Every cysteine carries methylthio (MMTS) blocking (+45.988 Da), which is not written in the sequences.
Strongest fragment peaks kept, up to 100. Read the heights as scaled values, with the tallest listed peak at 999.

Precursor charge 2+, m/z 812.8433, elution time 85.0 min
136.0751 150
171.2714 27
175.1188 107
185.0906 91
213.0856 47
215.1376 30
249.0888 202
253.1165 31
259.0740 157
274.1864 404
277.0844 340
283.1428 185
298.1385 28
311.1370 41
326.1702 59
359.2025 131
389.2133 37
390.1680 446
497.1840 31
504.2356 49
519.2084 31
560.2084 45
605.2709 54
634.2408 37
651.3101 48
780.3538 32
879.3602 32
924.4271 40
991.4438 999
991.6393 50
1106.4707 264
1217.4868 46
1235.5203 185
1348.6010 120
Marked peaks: 175.1188 = y1 | 274.1864 = y2 | 389.2133 = y3 | 504.2356 = y4 | 651.3101 = y5 | 780.3538 = y6 | 991.4438 = y8 | 1106.4707 = y9 | 1235.5203 = y10 | 1348.6010 = y11 | 277.0844 = b2 | 390.1680 = b3 | 519.2084 = b4 | 634.2408 = b5 | 1217.4868 = y10-H2O | 213.0856 = b2-CH4SO | 259.0740 = b2-H2O | 326.1702 = b3-CH4SO | 249.0888 = a2
Hits:
1. M[+15.9949]ELEDPNEFDDVR	99%
Modified residues: oxidation on M1 | Molecular formula: C67H101N17O28S | Mass error: -0.1 ppm | Matched intensity: 79% | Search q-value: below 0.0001 | Protein match: Metal homeostatis protein BSD2 (BSD2, P38356) | Position in protein: 243-255 | Observed mass: 1623.672 Da

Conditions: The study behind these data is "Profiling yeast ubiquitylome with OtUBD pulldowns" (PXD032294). organism=Saccharomyces cerevisiae. Conditions of this sample: material: whole cell lysate, affinity pulldown eluate; medium: YPD; time: mid-exponential phase. The digesting enzyme was trypsin. The data come from Q Exactive.